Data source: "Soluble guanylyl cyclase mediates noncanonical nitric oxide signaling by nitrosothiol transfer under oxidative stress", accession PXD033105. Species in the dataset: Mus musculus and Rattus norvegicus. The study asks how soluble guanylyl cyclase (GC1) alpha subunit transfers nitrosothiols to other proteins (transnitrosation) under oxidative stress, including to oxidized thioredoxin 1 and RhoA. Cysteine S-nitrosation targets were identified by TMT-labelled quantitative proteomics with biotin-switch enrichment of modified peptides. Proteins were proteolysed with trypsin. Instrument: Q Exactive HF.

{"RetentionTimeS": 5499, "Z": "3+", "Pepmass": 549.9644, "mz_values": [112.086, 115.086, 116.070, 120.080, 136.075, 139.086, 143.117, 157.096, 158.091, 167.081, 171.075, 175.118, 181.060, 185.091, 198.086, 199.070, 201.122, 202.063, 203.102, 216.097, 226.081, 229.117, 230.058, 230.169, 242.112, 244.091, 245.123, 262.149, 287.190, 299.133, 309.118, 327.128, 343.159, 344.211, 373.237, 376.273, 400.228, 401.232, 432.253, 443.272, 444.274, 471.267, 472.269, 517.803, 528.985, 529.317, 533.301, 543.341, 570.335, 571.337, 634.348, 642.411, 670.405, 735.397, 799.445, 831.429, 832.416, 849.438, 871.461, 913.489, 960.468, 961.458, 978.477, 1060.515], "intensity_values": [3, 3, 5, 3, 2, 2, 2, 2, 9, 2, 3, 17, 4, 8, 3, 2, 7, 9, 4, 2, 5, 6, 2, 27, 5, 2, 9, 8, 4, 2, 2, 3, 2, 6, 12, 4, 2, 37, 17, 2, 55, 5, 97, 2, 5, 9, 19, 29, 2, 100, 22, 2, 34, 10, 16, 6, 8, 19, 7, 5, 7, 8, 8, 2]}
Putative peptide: [+229.1629]-GGGAVVENTTTGLSR, probability 99%
Modified residues: a TMT 6/10/11-plex tag on the N-terminus; Elemental formula: C65[13C]4H119N20[15N]O25; Error: -4.7 ppm; Share of listed intensity explained: 88%; Protein match: N-acetyltaurine hydrolase (Pter, Q63530); Position in protein: 91-105
Labelled peaks:
b5	571.337
b4	472.269
a4	444.274
b3	401.232
b6	670.405
a5	543.341
whole tag	230.169
y6	634.348
y8	849.438
y5	533.301
y4	432.253
y1	175.118
b7	799.445
a3	373.237
y7	735.397
y2-NH3	245.123
y1-NH3	158.091
y8-NH3	832.416
internal-TT-H2O	185.091
y2	262.149
y9-NH3	961.458
y9	978.477
y9-H2O	960.468
internal-LS	201.122
internal-VE	229.117
b2	344.211
y8-H2O	831.429
internal-EN-H2O	226.081
b8	913.489
internal-TT	203.102
b1	287.190
immonium R-NH3	112.086
internal-NT-H2O	198.086
internal-NT	216.097
internal-EN	244.091
a6	642.411
y10-NH3	1060.515
internal-VEN	343.159